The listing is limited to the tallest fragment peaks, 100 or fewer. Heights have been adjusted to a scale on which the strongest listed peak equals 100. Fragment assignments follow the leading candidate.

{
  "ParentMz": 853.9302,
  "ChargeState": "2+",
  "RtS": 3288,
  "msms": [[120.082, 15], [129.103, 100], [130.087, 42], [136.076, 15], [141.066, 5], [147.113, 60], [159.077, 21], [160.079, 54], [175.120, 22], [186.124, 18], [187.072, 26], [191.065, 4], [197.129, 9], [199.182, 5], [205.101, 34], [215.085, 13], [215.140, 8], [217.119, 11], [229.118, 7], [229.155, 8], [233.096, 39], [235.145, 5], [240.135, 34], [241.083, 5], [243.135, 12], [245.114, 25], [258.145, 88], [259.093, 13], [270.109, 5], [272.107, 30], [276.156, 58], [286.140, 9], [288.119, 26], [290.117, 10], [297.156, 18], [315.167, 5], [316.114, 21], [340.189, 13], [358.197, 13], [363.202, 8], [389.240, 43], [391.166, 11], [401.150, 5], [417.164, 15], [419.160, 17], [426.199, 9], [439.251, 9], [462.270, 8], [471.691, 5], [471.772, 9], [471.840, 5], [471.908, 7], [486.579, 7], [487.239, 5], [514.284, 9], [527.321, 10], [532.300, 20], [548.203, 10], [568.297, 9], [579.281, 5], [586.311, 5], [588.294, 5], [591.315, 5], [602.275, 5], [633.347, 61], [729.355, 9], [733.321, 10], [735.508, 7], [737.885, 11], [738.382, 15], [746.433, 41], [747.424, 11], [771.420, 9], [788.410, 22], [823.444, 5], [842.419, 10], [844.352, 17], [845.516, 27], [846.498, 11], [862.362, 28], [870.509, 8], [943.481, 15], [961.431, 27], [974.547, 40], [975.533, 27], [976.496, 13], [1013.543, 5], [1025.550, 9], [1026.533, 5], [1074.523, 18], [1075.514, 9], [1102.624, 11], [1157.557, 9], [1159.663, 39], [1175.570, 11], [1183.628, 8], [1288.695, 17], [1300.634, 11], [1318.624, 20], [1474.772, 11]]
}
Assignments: {"129.10": "y1-H2O", "130.09": "y1-NH3", "141.07": "int TG-H2O", "147.11": "y1", "159.08": "int TG", "186.12": "int GK", "187.07": "int GE", "197.13": "int IT-H2O", "205.10": "a2", "215.09": "b2-H2O", "215.14": "int IT", "217.12": "int TE[+14.0157]-CO", "229.12": "int EV", "233.10": "b2", "241.08": "int EE-H2O", "243.14": "int IE", "245.11": "int TE[+14.0157]", "258.15": "y2-H2O", "259.09": "int EE", "270.11": "int TGE-H2O", "272.11": "b3-H2O", "276.16": "y2", "288.12": "int TGE", "290.12": "b3", "297.16": "int EGK-H2O", "315.17": "int EGK", "316.11": "int GEE", "340.19": "int ITE[+14.0157]-H2O", "358.20": "int ITE[+14.0157]", "389.24": "y3", "391.17": "a4", "401.15": "b4-H2O", "417.16": "int TGEE", "419.16": "b4", "487.24": "int TE[+14.0157]IE", "514.28": "y4-H2O", "532.30": "y4", "548.20": "b5", "579.28": "b11-H2O 2+", "633.35": "y5", "733.32": "b7", "737.89": "y13 2+", "738.38": "y13 2+ isotope", "746.43": "y6", "788.41": "y14 2+", "844.35": "b8-H2O", "862.36": "b8", "961.43": "b9", "974.55": "y8", "1074.52": "b10", "1157.56": "b11-H2O", "1159.66": "y10", "1175.57": "b11", "1288.70": "y11", "1318.62": "b12", "1474.77": "y13"}
Peptide matches:
1. MTGEEGKEVITE[+14.0157]IEK (0.90)
Mods: methylation on E12
Error: +0.8 ppm
Share of listed intensity explained: 72%
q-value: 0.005
Measured neutral mass: 1705.846 Da
Stretches of unproven order: G6-K7

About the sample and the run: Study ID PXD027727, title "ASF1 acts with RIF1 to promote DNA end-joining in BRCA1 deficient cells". The sample was prepared from Homo sapiens. Conditions of this sample: strain: HEK293T; material: cells; genotype: SFB tag knock-in at endogenous RIF1 N-terminus; treatment: bait: SFB-RIF1; extract: soluble fraction, tandem affinity purification. The digesting enzyme was trypsin. Data were collected with HCD fragmentation on Q Exactive HF.